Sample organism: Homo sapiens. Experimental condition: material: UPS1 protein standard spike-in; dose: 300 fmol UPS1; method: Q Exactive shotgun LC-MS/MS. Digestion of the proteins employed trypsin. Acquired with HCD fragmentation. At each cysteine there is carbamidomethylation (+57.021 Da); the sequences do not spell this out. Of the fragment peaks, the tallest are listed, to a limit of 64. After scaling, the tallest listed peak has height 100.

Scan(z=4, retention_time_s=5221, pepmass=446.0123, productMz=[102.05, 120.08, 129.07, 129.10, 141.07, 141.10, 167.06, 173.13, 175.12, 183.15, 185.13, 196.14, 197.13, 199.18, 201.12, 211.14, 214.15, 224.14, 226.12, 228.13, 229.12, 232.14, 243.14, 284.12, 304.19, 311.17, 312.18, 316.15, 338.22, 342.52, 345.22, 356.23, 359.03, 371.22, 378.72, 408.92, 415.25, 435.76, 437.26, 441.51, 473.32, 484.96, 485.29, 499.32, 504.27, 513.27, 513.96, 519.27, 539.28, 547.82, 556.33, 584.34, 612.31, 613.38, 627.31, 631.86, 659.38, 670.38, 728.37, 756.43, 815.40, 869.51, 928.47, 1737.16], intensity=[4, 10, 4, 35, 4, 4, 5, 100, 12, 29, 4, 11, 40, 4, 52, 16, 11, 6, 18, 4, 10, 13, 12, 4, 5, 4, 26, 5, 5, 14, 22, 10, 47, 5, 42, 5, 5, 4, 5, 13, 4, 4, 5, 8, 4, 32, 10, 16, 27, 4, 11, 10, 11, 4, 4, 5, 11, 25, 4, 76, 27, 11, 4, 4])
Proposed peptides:
- QLSLDINKLPGEKLGR (0.99)
Mods: none | Elemental formula: C78H137N23O24 | Precursor error: -0.3 ppm | Matched intensity: 37% | Neutral mass: 1780.020 Da | Order taken from the database: Q1-L2, L4-D5, G11-E12
Fragment ions:
756.43: y7
378.72: y7++
539.28: b5-H2O
670.38: b6
345.22: y3
441.51: precursor-H2O++++
232.14: y2
175.12: y1
214.15: a2
556.33: y10++
869.51: y8
659.38: y6
513.96: y14+++
356.23: internal INK
499.32: y9++
224.14: b2-H2O
485.29: y13+++ isotope
371.22: y10+++
316.15: internal SLD
408.92: y11+++
547.82: y10-NH3++
284.12: internal PGE
473.32: y4
311.17: b3-H2O
484.96: y13+++
102.05: Imm-E